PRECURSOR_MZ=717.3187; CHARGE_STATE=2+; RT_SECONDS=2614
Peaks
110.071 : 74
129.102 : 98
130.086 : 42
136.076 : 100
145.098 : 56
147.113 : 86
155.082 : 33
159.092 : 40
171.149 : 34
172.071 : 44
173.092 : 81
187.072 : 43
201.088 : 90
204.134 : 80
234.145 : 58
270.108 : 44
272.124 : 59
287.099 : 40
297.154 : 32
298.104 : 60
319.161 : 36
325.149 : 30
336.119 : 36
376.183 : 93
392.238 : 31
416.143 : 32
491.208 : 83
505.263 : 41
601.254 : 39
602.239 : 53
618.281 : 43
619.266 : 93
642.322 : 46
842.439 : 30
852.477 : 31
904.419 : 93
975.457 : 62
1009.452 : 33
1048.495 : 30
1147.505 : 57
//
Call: ATNGDAWVQDGN[Deamidated]GK (confidence 98%)
Molecular formula: C59H88N18O24 | Bonds covered: 10 of 13 | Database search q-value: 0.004 | Neutral mass: 1432.623 Da
Ion assignments: y1-18 = 129.102; y1-17 = 130.086; a2 = 145.098; y1 = 147.113; b2-18 = 155.082; immonium W = 159.092; internal NG = 172.071; b2 = 173.092; internal DA = 187.072; y2 = 204.134; b3-17 = 270.108; internal NGD = 287.099; y3 = 319.161; y4 = 376.183; internal QDGN[Deamidated] = 416.143; y5 = 491.208; y6-18 = 601.254; y6-17 = 602.239; y6 = 619.266; y8 = 904.419; y9 = 975.457; y11 = 1147.505

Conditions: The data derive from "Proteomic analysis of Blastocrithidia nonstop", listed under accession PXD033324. Cell pellets lysed in SDT buffer, FASP digestion with trypsin; nanoLC on C18 (100 min gradient) coupled to an Orbitrap Elite, data-dependent top 10 HCD MS/MS. The sample: organism: Blastocrithidia nonstop; strain: p57; material: cells; extract: tryptic peptides (FASP). Digested with trypsin. Instrument used: LTQ Orbitrap Elite. Fragmentation used: HCD.